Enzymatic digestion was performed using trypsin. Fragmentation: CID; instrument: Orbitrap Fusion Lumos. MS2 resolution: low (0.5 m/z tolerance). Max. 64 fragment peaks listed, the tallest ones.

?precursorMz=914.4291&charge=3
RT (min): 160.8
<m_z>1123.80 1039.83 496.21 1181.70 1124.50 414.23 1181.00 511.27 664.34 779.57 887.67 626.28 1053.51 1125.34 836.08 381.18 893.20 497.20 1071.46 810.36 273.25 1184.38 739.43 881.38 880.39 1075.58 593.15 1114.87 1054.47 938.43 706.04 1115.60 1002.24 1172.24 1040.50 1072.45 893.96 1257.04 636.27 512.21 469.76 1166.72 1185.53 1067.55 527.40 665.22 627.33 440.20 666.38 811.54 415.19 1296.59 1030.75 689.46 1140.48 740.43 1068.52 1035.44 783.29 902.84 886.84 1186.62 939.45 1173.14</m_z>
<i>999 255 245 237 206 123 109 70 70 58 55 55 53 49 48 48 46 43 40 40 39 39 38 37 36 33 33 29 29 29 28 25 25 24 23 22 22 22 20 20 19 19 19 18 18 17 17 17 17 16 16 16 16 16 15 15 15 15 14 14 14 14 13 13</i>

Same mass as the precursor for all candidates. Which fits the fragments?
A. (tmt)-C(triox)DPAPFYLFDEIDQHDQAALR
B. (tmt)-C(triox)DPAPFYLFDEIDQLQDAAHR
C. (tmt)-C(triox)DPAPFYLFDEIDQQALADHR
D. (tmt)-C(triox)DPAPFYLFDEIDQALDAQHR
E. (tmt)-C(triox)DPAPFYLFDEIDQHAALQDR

The answer is D. Looking at matched b and y ions, we get 19 for A, 18 for B, 18 for C, 22 for D and 19 for E.

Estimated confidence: fairly high, 90%
Fragment assignments: b1 (381.18) | b2 (496.21) | b2 iso1 (497.20) | y4 (511.27) | y4 iso1 (512.21) | b3 (593.15) | y5 (626.28) | y5 iso1 (627.33) | a4 (636.27) | b4 (664.34) | b4 iso1 (665.22) | y12^2 (706.04) | y6 (739.43) | y6 iso1 (740.43) | y7 (810.36) | y7 iso1 (811.54) | a6 (880.39) | y8 (938.43) | y8 iso1 (939.45) | y17^2 (1039.83) | y9 (1053.51) | y9 iso1 (1054.47) | b7 (1071.46) | b7 iso1 (1072.45) | y19^2 (1123.80) | y20^2 (1181.00)